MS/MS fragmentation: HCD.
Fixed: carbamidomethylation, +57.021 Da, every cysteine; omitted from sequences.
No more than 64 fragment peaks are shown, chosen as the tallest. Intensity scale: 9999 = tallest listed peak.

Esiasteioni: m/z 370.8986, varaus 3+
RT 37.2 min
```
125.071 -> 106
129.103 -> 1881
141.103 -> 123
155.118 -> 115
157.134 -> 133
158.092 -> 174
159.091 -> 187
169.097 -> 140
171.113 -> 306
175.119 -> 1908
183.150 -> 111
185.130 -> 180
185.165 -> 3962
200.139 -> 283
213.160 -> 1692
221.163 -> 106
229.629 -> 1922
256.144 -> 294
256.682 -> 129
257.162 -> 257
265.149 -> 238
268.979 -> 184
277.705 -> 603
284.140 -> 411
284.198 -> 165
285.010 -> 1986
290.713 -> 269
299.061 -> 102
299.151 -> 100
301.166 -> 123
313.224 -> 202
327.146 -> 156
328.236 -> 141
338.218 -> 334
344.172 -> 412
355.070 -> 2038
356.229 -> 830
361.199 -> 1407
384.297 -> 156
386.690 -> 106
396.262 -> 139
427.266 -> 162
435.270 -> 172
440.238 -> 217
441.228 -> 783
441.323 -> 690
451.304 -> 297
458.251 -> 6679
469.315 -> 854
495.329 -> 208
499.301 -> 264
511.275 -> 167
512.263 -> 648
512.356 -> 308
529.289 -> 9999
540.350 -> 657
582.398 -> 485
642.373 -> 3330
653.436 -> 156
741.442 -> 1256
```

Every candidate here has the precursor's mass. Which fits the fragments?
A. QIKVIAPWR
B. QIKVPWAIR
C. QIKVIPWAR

Final answer: A, QIKVIAPWR. Match counts for b and y ions: 12 for A, 5 for B and 8 for C.

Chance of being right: 0.98
Fragment annotation: int. AP-CO = 141.103 | int. IA-CO = 157.134 | y1-NH3 = 158.092 | W immonium = 159.091 | int. AP = 169.097 | y1 = 175.119 | int. IA = 185.130 | int. VI-CO = 185.165 | int. VI = 213.160 | y3++ = 229.629 | int. PW-CO = 256.144 | y4++ = 265.149 | int. PW = 284.140 | int. VIA = 284.198 | y2-NH3 = 344.172 | y2 = 361.199 | y7++ = 435.270 | y3-H2O = 440.238 | y3-NH3 = 441.228 | b4-H2O = 451.304 | y3 = 458.251 | b4 = 469.315 | y4-H2O = 511.275 | y4-NH3 = 512.263 | y4 = 529.289 | b5 = 582.398 | y5 = 642.373 | b6 = 653.436 | y6 = 741.442